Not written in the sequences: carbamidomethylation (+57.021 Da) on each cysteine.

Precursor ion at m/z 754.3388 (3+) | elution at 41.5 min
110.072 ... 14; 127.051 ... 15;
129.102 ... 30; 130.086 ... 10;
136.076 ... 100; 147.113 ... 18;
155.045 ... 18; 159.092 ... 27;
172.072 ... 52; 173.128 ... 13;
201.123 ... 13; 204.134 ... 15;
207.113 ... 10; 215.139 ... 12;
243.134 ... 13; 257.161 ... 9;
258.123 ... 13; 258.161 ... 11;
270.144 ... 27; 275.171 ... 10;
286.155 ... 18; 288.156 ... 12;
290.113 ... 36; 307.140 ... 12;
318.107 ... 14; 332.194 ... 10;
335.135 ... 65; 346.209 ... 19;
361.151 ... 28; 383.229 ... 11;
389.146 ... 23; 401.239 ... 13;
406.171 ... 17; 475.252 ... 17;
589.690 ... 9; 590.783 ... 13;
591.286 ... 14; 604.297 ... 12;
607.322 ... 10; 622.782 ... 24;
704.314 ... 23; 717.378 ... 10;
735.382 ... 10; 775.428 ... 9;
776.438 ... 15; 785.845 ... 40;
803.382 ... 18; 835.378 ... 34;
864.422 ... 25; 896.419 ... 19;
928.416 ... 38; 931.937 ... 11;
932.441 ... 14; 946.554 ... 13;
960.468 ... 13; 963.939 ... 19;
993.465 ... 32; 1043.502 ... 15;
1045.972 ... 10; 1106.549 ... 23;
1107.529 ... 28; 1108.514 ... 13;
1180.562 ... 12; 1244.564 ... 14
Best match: GNYAWVYYHM[+15.9949]DQLEEAQK
Estimated confidence: 99%
Other contenders: none
Elemental formula: C102H141N25O32S
Monoisotopic mass: 2259.9895 Da
Mass error: +2.2 ppm
Matched intensity: 68%
Cleavages seen: 14 of 17
Taxon: Homo sapiens
Residues whose order the peaks leave open: G1-N2, H9-M10, D11-Q12
Peaks accounted for:
m/z 147.113: y1+
m/z 275.171: y2+
m/z 346.209: y3+
m/z 475.252: y4+
m/z 604.297: y5+
m/z 717.378: y6+
m/z 960.468: y8+
m/z 1244.564: y10+
m/z 622.782: y10++
m/z 704.314: y11++
m/z 785.845: y12++
m/z 835.378: y13++
m/z 928.416: y14++
m/z 963.939: y15++
m/z 172.072: b2+
m/z 335.135: b3+
m/z 406.171: b4+
m/z 129.102: y1-H2O+
m/z 130.086: y1-NH3+
m/z 257.161: y2-H2O+
m/z 1043.502: y9-CH4SO+
m/z 1180.562: y10-CH4SO+
m/z 590.783: y10-CH4SO++
m/z 803.382: y13-CH4SO++
m/z 896.419: y14-CH4SO++
m/z 931.937: y15-CH4SO++
m/z 155.045: b2-NH3+
m/z 318.107: b3-NH3+
m/z 389.146: b4-NH3+
m/z 307.140: a3+
m/z 215.139: internal LE-CO
m/z 243.134: internal LE
m/z 258.123: internal AW
m/z 258.161: internal WV-CO
m/z 286.155: internal WV
m/z 110.072: imm. H
m/z 136.076: imm. Y
m/z 159.092: imm. W
m/z 591.286: y10-CH4SO++ isotope
m/z 932.441: y15-CH4SO++ isotope

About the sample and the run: The sample was prepared from Homo sapiens. The fragmentation method was HCD.